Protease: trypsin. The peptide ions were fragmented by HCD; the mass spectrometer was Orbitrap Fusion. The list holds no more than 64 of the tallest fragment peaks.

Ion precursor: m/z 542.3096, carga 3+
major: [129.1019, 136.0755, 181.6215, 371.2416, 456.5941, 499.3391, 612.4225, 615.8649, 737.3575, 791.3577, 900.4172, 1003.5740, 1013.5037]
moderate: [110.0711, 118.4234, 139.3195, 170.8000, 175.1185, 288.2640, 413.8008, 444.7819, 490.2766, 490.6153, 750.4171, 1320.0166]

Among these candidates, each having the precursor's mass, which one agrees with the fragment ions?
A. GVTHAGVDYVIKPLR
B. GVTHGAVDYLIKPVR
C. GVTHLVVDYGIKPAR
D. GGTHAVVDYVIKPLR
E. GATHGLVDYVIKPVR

B

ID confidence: firm
Fragment assignments: 175.1185 (y1) | 371.2416 (y3) | 499.3391 (y4) | 612.4225 (y5) | 444.7819 (y7++) | 1003.5740 (y8) | 615.8649 (y11++) | 456.5941 (y12+++) | 490.2766 (y13+++) | 737.3575 (b8) | 900.4172 (b9) | 1013.5037 (b10) | 129.1019 (a2) | 110.0711 (Imm-H) | 136.0755 (Imm-Y) | 490.6153 (y13+++ isotope)